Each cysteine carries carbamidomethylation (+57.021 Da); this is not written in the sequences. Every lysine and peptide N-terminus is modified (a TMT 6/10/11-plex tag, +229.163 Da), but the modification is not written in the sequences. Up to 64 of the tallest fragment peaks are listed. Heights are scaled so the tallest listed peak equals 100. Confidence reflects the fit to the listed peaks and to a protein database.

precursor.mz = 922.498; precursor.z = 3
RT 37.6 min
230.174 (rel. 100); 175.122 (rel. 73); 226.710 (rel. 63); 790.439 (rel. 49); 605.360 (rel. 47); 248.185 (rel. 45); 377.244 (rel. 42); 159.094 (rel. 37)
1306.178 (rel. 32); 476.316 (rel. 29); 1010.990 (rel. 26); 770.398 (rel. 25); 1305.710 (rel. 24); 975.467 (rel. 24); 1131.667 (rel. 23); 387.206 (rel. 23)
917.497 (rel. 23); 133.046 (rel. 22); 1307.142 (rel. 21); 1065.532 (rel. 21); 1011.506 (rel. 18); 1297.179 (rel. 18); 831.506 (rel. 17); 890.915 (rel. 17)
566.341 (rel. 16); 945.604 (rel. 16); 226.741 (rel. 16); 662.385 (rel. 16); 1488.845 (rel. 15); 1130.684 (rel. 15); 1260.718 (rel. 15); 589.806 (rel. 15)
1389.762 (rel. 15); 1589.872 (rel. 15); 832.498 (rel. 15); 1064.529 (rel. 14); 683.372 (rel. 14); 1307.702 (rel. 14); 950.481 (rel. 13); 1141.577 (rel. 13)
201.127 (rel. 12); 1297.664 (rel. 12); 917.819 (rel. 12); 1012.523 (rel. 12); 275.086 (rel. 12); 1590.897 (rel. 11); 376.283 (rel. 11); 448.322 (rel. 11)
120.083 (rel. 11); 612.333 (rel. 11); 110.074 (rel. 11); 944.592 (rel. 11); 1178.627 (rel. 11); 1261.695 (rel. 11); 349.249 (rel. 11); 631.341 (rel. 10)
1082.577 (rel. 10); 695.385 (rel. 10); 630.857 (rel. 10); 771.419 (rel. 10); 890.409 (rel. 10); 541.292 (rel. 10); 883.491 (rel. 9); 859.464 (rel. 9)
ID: FVEGQCNLTVEEWLSKPDR [almost certain, 99%]
PTMs: only the fixed ones; Theoretical neutral mass: 2764.4260 Da; Cleavages seen: 12 of 18
Ions assigned: y(1) 175.122 | y(3) 387.206 | y(5) 831.506 | y(6) 944.592 | y(7) 1130.684 | b(1) 377.244 | b(2) 476.316 | b(3) 605.360 | b(4) 662.385 | b(5) 790.439 | b(6) 950.481 | b(7) 1064.529 | a(1) 349.249 | a(2) 448.322 | imm F 120.083 | imm C(cam) 133.046 | imm W 159.094 | intact tag 230.174 | y(5) iso1 832.498

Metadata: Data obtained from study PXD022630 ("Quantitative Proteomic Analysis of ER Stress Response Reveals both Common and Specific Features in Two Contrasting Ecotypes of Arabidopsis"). Sampled organism(s): Arabidopsis thaliana. Sample conditions: material: whole seedlings. Digested with trypsin. Acquired on Q Exactive with HCD.